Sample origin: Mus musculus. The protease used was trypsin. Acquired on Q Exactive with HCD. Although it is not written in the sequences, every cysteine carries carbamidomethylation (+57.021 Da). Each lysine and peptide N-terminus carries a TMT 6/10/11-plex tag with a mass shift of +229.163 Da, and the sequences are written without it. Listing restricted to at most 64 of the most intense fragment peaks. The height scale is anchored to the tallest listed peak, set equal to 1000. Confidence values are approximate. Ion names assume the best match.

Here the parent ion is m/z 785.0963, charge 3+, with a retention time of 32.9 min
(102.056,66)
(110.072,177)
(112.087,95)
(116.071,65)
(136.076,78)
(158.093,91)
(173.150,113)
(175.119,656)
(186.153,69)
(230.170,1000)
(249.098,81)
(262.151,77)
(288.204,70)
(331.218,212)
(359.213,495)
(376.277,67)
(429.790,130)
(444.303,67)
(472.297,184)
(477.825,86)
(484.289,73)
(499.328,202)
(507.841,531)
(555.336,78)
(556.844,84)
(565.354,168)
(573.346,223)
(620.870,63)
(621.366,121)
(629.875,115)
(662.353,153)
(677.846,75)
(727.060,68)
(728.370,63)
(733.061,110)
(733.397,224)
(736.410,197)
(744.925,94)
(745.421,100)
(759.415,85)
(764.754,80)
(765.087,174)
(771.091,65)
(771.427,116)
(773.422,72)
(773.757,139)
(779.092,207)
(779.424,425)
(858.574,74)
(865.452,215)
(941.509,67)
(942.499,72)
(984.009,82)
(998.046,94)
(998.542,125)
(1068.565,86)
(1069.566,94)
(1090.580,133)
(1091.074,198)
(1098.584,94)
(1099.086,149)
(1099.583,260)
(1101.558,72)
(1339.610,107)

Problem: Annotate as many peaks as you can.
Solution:
175.119 y1 +R
288.204 y2 +L
858.574 y5 +KNV
429.790 y5²⁺
507.841 y6²⁺ +R
565.354 y7²⁺ +D
629.875 y8²⁺ +E
744.925 y10²⁺ +TE
998.046 y14²⁺
359.213 b1 +E
472.297 b2 +L
573.346 b3 +T
736.410 b4 +Y
865.452 b5 +Q[Deamidated]
1339.610 b9
984.009 b12²⁺ +RKN
158.093 y1-NH3
484.289 y4-NH3
499.328 y6-NH3²⁺
556.844 y7-NH3²⁺
620.870 y8-H2O²⁺
621.366 y8-NH3²⁺
555.336 b3-H2O
331.218 a1
444.303 a2
779.092 precursor-H2O³⁺
779.424 precursor-NH3³⁺
102.056 imm E
112.087 imm R-NH3
136.076 imm Y
230.170 cleaved tag
745.421 y10²⁺ iso1
998.542 y14²⁺ iso1

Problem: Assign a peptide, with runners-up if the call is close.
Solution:
- ELTYQ[Deamidated]TEEDRKNVLR: near certain

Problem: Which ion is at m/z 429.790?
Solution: The ion at m/z 429.790 is y5²⁺, corresponding to the last 5 residues (KNVLR), charge 2+.

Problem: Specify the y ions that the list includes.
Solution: y1, y2, y5, y6, y7, y8, y10 and y14.

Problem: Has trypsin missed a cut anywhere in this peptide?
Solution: The number of missed sites is 2: after R10 and K11.